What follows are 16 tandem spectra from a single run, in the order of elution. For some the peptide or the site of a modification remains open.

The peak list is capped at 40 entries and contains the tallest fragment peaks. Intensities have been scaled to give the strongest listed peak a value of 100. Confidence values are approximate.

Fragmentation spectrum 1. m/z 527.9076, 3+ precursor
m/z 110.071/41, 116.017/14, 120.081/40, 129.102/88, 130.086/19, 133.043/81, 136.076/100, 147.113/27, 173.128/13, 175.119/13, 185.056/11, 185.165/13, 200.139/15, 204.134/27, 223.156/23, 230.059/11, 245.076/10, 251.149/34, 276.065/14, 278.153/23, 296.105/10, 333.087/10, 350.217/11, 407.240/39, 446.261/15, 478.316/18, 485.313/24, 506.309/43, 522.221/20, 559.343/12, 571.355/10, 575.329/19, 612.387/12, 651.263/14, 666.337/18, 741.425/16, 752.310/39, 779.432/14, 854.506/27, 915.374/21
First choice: HLVGVC(cam)YTEDEMK with an M+1 precursor 0.99
PTMs: carbamidomethylation on C6
Assigned peaks: 147.113 y1; 278.153 y2; 522.221 y4; 651.263 y5; 752.310 y6; 915.374 y7; 251.149 b2; 350.217 b3; 407.240 b4; 506.309 b5; 666.337 b6; 129.102 y1-18; 130.086 y1-17; 223.156 a2; 478.316 a5; 245.076 internal ED; 110.071 imm(H); 133.043 imm(C(cam)); 136.076 imm(Y)

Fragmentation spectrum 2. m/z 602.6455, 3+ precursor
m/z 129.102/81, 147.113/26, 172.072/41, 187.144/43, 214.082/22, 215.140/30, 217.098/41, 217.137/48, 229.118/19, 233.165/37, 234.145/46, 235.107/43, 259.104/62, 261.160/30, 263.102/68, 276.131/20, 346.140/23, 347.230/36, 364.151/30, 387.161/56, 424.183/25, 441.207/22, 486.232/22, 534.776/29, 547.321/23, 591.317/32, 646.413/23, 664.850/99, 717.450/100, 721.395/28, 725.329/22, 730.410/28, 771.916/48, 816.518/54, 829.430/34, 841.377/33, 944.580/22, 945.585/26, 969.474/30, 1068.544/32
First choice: FDTIFIVKDEHNQAK with an M+1 precursor 0.99
PTMs: none
Assigned peaks: 147.113 y1; 841.377 y7; 969.474 y8; 1068.544 y9; 534.776 y9^2; 591.317 y10^2; 664.850 y11^2; 721.395 y12^2; 771.916 y13^2; 829.430 y14^2; 263.102 b2; 364.151 b3; 129.102 y1-18; 346.140 b3-18; 235.107 a2

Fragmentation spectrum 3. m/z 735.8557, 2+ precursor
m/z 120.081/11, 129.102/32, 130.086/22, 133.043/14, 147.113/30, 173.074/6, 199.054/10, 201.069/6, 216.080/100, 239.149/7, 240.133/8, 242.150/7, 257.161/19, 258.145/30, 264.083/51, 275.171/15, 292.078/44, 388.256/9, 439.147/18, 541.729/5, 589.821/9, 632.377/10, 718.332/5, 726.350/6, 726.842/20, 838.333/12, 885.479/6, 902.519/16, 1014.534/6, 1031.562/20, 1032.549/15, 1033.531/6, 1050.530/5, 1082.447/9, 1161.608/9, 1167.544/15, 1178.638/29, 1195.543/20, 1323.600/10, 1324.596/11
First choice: C(cam)MFENRPFLQK with an M+1 precursor 0.99
PTMs: carbamidomethylation on C1
Assigned peaks: 147.113 y1; 275.171 y2; 388.256 y3; 632.377 y5; 902.519 y7; 1031.562 y8; 1178.638 y9; 589.821 y9^2; 292.078 b2; 439.147 b3; 838.333 b6; 1082.447 b8; 541.729 b8^2; 1195.543 b9; 1323.600 b10; 129.102 y1-18; 130.086 y1-17; 257.161 y2-18; 258.145 y2-17; 1014.534 y8-17; 1161.608 y9-17; 133.043 a1; 264.083 a2; 1167.544 a9; 726.350 precursor-18^2; 726.842 precursor-17^2; 242.150 internal LQ; 120.081 imm(F); 1324.596 b10 M+1

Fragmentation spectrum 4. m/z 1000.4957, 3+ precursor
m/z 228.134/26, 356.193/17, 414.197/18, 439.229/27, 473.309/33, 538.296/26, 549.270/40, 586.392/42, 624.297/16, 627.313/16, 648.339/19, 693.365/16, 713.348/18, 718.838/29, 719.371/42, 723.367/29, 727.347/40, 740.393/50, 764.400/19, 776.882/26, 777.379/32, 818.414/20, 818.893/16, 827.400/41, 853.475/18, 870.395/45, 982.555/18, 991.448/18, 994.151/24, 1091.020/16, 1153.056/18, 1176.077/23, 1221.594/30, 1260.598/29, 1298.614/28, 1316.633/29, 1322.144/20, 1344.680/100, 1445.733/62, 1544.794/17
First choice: NLQTVHANSSYTHVTPTQEAVAVC(cam)LEK with an M+2 precursor 0.90
PTMs: carbamidomethylation on C24
Assigned peaks: 549.270 y4; 648.339 y5; 719.371 y6; 1344.680 y12; 1445.733 y13; 723.367 y13^2; 1544.794 y14; 1153.056 y21^2; 1221.594 y22^2; 228.134 b2; 356.193 b3; 693.365 b6; 764.400 b7; 1316.633 b12; 727.347 b13^2; 776.882 b14^2; 827.400 b15^2; 439.229 b4-18; 538.296 b5-18; 1298.614 b12-18; 718.838 b13-17^2; 818.893 b15-17^2; 994.151 precursor-17^3; 777.379 b14^2 M+1

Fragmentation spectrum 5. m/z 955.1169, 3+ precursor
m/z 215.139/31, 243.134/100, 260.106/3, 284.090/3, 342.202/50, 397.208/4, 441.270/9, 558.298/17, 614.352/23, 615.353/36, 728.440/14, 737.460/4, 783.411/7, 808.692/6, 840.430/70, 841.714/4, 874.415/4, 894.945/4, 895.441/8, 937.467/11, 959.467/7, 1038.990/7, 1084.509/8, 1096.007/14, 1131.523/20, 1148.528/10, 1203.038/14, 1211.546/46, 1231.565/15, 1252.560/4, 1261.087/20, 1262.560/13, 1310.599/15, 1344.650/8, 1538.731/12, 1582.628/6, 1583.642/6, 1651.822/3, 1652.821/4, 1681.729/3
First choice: IEVVC(cam)ANC(cam)GAHLGHLFEDGPQPTGQR with an M+1 precursor 0.99
PTMs: carbamidomethylation on C5 and carbamidomethylation on C8
Assigned peaks: 558.298 y5; 783.411 y7; 840.430 y8; 1084.509 y10; 1231.565 y11; 1344.650 y12; 1538.731 y14; 1651.822 y15; 894.945 y16^2; 1038.990 y19^2; 1096.007 y20^2; 1131.523 y21^2; 1261.087 y23^2; 1310.599 y24^2; 243.134 b2; 342.202 b3; 441.270 b4; 1211.546 b11; 1203.038 y22-17^2; 1252.560 y23-17^2; 215.139 a2; 260.106 internal VC(cam); 895.441 y16^2 M+1; 1652.821 y15 M+1

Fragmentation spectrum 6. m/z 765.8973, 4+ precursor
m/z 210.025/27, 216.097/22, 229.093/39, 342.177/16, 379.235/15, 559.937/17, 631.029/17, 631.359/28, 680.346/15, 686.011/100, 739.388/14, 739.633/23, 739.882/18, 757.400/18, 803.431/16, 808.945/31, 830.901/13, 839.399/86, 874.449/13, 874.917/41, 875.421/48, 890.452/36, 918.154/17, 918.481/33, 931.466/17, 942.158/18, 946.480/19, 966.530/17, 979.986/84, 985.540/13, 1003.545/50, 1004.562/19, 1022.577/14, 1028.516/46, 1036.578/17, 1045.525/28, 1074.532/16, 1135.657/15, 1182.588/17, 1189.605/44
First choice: MKLESLLTSPPIAPSSSHHSANVQEELR with an M+2 precursor 0.90
PTMs: none
Assigned peaks: 1045.525 y9; 1182.588 y10; 839.399 y15^2; 559.937 y15^3; 874.917 y16^2; 931.466 y17^2; 979.986 y18^2; 1028.516 y19^2; 686.011 y19^3; 1003.545 b9; 985.540 b9-18; 342.177 internal NVQ; 379.235 internal PPIA; 875.421 y16^2 M+1

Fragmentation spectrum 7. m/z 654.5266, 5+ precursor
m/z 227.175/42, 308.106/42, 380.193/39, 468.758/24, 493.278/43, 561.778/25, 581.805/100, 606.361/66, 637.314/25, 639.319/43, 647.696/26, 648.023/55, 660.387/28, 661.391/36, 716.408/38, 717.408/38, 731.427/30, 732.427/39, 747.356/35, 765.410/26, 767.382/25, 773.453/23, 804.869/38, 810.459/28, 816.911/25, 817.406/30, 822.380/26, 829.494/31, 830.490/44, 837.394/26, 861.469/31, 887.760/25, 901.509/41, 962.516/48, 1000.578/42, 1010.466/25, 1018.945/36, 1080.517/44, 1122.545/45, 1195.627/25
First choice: ILEHLPVSNVKPDSEDSEDPEHLLTHMGK with an M+2 precursor 0.90
PTMs: none
Assigned peaks: 468.758 y8^2; 581.805 y10^2; 639.319 y11^2; 747.356 y13^2; 804.869 y14^2; 1018.945 y18^2; 822.380 y22^3; 887.760 y24^3; 227.175 b2; 493.278 b4; 606.361 b5; 817.406 precursor^4; 380.193 internal LEH

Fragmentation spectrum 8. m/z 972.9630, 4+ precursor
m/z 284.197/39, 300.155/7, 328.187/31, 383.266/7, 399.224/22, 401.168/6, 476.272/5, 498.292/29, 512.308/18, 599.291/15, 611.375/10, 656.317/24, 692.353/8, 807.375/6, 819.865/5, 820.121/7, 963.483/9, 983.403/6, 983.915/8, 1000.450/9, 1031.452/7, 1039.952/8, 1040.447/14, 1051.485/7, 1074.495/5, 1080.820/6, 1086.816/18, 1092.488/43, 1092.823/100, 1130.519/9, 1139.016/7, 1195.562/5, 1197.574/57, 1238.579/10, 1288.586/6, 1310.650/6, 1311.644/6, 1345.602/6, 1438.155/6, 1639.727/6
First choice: AVIVDLPSSEGQNTAQEFGSHC(cam)TFIPGHVDSESEIK with an M+3 precursor 0.75 or AVIVDLPSSEGQN(deam)TAQEFGSHC(cam)TFIPGHVDSESEIK with an M+2 precursor 0.10
Deamidation and a 13C precursor both add about 1 Da.
Assigned peaks under the best match: 476.272 y4; 692.353 y6; 807.375 y7; 1197.574 y11; 599.291 y11^2; 1000.450 y18^2; 1345.602 y24^2; 1438.155 y26^2; 1092.488 y30^3; 284.197 b3; 383.266 b4; 498.292 b5; 611.375 b6; 1310.650 b13; 1288.586 b24^2; 328.187 internal IVD; 401.168 internal PSSE; 1092.823 y30^3 M+1; 1311.644 b13 M+1

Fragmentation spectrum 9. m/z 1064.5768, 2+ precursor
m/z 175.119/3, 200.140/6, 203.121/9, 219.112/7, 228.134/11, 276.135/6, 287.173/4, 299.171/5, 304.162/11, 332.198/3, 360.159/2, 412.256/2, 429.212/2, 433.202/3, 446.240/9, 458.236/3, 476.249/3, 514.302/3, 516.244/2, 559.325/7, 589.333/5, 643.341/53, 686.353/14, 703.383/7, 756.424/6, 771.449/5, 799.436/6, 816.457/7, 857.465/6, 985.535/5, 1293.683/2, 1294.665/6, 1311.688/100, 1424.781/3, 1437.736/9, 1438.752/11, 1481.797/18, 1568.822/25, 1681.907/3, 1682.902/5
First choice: FAINLSGLPTQQTLPLEER with an M+1 precursor 0.99
PTMs: none
Assigned peaks: 175.119 y1; 304.162 y2; 433.202 y3; 643.341 y5; 756.424 y6; 857.465 y7; 985.535 y8; 1311.688 y11; 1424.781 y12; 1481.797 y13; 1568.822 y14; 1681.907 y15; 219.112 b2; 332.198 b3; 446.240 b4; 559.325 b5; 703.383 b7; 816.457 b8; 1293.683 y11-18; 1294.665 y11-17; 429.212 b4-17; 686.353 b7-17; 799.436 b8-17; 200.140 internal IN-28; 228.134 internal IN; 299.171 internal AIN; 412.256 internal AINL; 1682.902 y15 M+1

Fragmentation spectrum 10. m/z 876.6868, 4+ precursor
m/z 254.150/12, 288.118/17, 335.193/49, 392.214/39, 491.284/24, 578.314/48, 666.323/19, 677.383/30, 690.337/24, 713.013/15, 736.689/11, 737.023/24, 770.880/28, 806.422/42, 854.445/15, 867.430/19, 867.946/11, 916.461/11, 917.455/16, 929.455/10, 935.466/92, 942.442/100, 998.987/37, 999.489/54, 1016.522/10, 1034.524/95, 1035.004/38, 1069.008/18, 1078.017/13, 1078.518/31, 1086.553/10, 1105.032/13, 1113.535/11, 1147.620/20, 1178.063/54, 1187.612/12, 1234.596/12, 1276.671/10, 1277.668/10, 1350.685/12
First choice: SIGC(cam)KPIASLDHFNPDMLASAELVEEVSVGTSK with an M+2 precursor 0.90
PTMs: carbamidomethylation on C4
Assigned peaks: 335.193 y3; 392.214 y4; 491.284 y5; 578.314 y6; 677.383 y7; 806.422 y8; 935.466 y9; 1034.524 y10; 1147.620 y11; 1276.671 y12; 770.880 b14^2; 942.442 b17^2; 998.987 b18^2; 666.323 b18^3; 1078.017 b20^2; 1113.535 b21^2; 1178.063 b22^2; 1234.596 b23^2; 917.455 y9-18; 1016.522 y10-18; 1069.008 b20-18^2; 1105.032 b21-17^2; 288.118 internal SAE; 999.489 b18^2 M+1; 1078.518 b20^2 M+1; 1277.668 y12 M+1

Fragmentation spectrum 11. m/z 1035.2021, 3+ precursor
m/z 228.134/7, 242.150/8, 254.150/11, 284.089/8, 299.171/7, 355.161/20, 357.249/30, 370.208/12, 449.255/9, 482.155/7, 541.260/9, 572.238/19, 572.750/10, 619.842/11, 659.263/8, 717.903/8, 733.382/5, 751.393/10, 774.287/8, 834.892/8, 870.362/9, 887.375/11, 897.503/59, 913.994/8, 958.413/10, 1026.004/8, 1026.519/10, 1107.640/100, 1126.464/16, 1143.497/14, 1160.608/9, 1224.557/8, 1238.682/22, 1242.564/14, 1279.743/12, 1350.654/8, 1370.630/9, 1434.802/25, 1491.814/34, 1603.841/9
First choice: QGDSEAADLANAVQLQGPVMPIPQESVPIK with an M+1 precursor 0.90
PTMs: none
Assigned peaks: 357.249 y3; 897.503 y8; 449.255 y8^2; 1107.640 y10; 1238.682 y11; 619.842 y11^2; 1434.802 y13; 717.903 y13^2; 1491.814 y14; 659.263 b7; 774.287 b8; 887.375 b9; 958.413 b10; 1143.497 b12; 1242.564 b13; 1370.630 b14; 284.089 b3-17; 1126.464 b12-17; 1224.557 b13-18; 228.134 internal VQ; 242.150 internal QL; 254.150 internal GPV; 299.171 internal LAN; 355.161 internal PQE; 370.208 internal QLQ; 541.260 internal PQESV

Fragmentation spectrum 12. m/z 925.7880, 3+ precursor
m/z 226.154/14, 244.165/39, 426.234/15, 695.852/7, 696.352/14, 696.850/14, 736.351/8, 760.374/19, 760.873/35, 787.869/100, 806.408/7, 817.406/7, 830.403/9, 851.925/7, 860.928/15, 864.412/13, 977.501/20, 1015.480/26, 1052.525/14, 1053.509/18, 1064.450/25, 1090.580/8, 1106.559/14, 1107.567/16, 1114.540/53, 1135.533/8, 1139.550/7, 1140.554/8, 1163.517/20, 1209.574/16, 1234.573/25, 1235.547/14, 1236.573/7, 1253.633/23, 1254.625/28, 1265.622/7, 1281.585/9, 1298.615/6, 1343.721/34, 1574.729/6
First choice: ADLDSLRDEVPSIQAVC(cam)DDVADIEK with an M+2 precursor 0.90
PTMs: carbamidomethylation on C17
Assigned peaks: 1064.450 y9; 1163.517 y10; 1234.573 y11; 830.403 y15^2; 1015.480 b9; 1114.540 b10; 1298.615 b12; 1135.533 b21^2; 1281.585 b12-17; 426.234 internal PSIQ

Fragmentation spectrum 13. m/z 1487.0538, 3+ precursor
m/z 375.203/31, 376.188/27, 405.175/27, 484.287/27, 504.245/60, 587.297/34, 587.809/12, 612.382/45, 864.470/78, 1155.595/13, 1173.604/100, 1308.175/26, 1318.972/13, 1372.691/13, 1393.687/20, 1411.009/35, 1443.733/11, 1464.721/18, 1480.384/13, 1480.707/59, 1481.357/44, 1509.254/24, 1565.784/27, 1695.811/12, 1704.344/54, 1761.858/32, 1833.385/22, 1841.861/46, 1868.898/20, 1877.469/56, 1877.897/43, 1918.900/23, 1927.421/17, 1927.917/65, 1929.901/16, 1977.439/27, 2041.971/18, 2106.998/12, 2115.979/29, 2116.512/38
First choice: VQFEVTAC(cam)DN(deam)YLC(cam)LEALSLRDYFLAAGYPPDHDKHTVK with an M+2 precursor 0.90
PTMs: carbamidomethylation on C8, deamidation on N10 and carbamidomethylation on C13
Assigned peaks: 484.287 y4; 612.382 y5; 864.470 y7; 1173.604 y10; 1393.687 y12; 1464.721 y13; 1704.344 y29^2; 1761.858 y30^2; 1841.861 y31^2; 1927.917 y33^2; 1977.439 y34^2; 2041.971 y35^2; 375.203 b3; 504.245 b4; 1155.595 y10-18; 1695.811 y29-17^2; 1918.900 y33-18^2; 2106.998 y36-17^2; 1480.384 precursor-18^3; 1480.707 precursor-17^3; 376.188 internal FEV; 405.175 internal QFE

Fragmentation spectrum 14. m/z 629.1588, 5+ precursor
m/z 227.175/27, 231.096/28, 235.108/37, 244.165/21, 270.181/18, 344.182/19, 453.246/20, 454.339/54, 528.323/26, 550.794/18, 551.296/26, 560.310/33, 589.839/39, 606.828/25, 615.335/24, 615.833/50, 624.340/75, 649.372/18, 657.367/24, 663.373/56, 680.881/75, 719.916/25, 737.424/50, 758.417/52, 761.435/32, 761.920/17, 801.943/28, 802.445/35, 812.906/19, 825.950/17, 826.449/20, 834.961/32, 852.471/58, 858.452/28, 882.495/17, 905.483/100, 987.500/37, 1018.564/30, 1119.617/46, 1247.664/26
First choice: LLKVPK(cam)QGPC(cam)FLTELIQTIFTEQRPK 0.65
Assigned peaks: 244.165 y2; 528.323 y4; 657.367 y5; 758.417 y6; 905.483 y7; 453.246 y7^2; 1018.564 y8; 1119.617 y9; 560.310 y9^2; 1247.664 y10; 624.340 y10^2; 680.881 y11^2; 737.424 y12^2; 801.943 y13^2; 852.471 y14^2; 227.175 b2; 454.339 b4; 589.839 b10^2; 663.373 b11^2; 719.916 b12^2; 834.961 b14^2; 615.335 y10-18^2; 615.833 y10-17^2; 761.435 b13-18^2; 761.920 b13-17^2; 825.950 b14-18^2; 826.449 b14-17^2; 882.495 b15-18^2; 231.096 internal TE; 344.182 internal LTE; 802.445 y13^2 M+1

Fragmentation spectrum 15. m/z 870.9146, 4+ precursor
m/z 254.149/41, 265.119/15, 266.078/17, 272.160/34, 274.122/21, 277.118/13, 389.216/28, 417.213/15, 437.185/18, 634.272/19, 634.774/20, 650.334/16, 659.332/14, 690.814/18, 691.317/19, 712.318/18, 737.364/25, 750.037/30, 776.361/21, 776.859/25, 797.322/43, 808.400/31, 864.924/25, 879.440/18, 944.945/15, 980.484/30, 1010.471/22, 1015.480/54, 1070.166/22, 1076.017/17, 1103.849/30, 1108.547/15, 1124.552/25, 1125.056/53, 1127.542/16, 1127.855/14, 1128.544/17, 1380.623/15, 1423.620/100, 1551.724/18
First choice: VATYPFDDHNAPPFELIKPFC(cam)DDVDEWLK with an M+2 precursor 0.55
Assigned peaks: 1423.620 y11; 712.318 y11^2; 1551.724 y12; 776.361 y12^2; 1076.017 y17^2; 1124.552 y18^2; 750.037 y18^3; 1015.480 y25^3; 272.160 b3; 944.945 y15-18^2; 254.149 b3-18; 417.213 b4-18; 776.859 y12^2 M+1; 1125.056 y18^2 M+1

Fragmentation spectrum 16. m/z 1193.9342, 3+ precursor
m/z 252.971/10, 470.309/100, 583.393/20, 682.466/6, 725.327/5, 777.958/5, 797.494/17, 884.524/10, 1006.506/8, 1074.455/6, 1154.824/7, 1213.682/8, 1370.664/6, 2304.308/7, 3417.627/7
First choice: LTNAYC(cam)LVAIGATEN(deam)FYSVFESELSDVIPVVR with an M+2 precursor 0.30 or LTNAYC(cam)LVAIGATENFYSVFESELSDVIPVVR with an M+3 precursor 0.25
Deamidation and a 13C precursor both add about 1 Da.
Assigned peaks under the best match: 470.309 y4; 583.393 y5; 682.466 y6; 797.494 y7; 884.524 y8; 1213.682 y11; 1006.506 b9

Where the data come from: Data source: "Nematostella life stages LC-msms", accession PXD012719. The sample under study is from Nematostella vectensis. Enzyme: trypsin. Spectra were acquired by HCD fragmentation; the instrument was Q Exactive.